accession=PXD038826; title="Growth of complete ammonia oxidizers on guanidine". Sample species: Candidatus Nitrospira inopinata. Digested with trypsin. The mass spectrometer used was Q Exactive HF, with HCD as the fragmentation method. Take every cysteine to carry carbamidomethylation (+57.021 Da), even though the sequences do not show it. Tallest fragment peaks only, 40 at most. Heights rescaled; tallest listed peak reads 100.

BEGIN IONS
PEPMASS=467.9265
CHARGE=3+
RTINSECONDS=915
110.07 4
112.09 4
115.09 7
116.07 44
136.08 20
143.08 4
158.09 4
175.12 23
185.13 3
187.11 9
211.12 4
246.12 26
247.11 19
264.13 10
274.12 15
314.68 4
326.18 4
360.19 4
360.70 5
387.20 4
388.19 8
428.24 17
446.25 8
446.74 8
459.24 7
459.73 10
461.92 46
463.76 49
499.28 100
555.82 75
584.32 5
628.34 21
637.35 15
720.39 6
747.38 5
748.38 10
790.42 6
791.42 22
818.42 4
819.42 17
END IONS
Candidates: {"QYLAAARPTSPAR": 0.99}
Modifications: none; Intensity explained: 66%; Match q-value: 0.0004
Fragment matches: 112.09 (imm. R-NH3) | 115.09 (int(AA-CO)) | 136.08 (imm. Y) | 143.08 (int(AA)) | 158.09 (y1-NH3) | 175.12 (y1) | 185.13 (int(LA)) | 264.13 (a2) | 274.12 (b2-H2O) | 314.68 (y6^2) | 326.18 (y3-NH3) | 387.20 (b3-H2O) | 388.19 (b3-NH3) | 428.24 (y8^2) | 461.92 (precursor-H2O^3) | 463.76 (y9^2) | 499.28 (y10^2) | 555.82 (y11^2) | 628.34 (y6) | 637.35 (y12^2)